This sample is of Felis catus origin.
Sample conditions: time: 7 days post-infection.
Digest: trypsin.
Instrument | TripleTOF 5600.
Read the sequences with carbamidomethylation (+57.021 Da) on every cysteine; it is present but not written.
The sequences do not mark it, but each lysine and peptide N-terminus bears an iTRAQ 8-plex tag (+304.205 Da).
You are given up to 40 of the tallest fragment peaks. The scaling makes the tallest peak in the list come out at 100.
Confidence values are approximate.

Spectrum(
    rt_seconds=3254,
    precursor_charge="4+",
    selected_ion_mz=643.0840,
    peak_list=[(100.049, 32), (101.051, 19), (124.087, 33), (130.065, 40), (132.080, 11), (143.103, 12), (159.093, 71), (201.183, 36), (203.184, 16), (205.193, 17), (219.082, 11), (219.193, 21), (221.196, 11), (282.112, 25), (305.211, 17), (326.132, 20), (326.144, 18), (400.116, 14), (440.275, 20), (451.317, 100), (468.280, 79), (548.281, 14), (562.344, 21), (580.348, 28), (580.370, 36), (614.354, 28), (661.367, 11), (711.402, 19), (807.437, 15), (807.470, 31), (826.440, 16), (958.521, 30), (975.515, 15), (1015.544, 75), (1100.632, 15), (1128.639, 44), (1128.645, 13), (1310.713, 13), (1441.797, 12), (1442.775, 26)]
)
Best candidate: YPIEHGIITNWDDMEK
Match confidence: 0.99
Lower-ranked matches: none in contention
Modified residues: only the fixed ones
Monoisotopic mass: 2568.3144 Da
Precursor error: -2.9 ppm
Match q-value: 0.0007
Order not shown by the fragments: P2-E4, H5-I8, T9-N10, W11-D12
Fragment matches:
159.093 W immonium
305.211 whole tag
440.275 a_1
451.317 y_1
468.280 b_1
562.344 y_2-18
580.370 y_2
614.354 b_8^2
711.402 y_3
807.470 b_4
826.440 y_4
1442.775 b_10